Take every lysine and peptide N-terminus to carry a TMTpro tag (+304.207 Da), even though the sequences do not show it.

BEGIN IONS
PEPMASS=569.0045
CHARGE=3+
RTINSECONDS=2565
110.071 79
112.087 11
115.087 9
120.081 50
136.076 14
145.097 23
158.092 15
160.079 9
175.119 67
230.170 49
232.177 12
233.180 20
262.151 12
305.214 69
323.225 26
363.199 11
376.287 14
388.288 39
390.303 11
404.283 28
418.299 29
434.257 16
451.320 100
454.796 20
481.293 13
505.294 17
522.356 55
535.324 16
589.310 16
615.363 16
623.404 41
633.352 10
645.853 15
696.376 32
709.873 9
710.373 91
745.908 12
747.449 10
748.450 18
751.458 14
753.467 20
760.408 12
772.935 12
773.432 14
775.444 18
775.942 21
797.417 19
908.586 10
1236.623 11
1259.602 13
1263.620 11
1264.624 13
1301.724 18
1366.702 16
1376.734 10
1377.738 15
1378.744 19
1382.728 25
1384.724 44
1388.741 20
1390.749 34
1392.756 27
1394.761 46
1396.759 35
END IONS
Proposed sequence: VMFDKITSR
Match probability: 0.99
PTMs: only the fixed ones; Precursor error: +1.6 ppm; Matched intensity: 24%; Bonds covered: 7 of 8; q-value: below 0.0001; Organism: Homo sapiens; Order not shown by the fragments: F3-D4
Fragment assignments: 175.119 is y1, 262.151 is y2, 363.199 is y3, 908.586 is y5, 454.796 is y5++, 1301.724 is y8, 404.283 is b1, 535.324 is b2, 797.417 is b4, 615.363 is b5++, 158.092 is y1-NH3, 376.287 is a1, 112.087 is Imm-R-NH3, 120.081 is Imm-F, 305.214 is cleaved tag

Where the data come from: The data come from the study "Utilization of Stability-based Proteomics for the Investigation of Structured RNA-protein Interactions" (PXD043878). Source species: Homo sapiens. The sample: strain: LNCaP; material: nuclear lysate. Protein cleavage by trypsin. These are HCD spectra acquired on Orbitrap Exploris 480.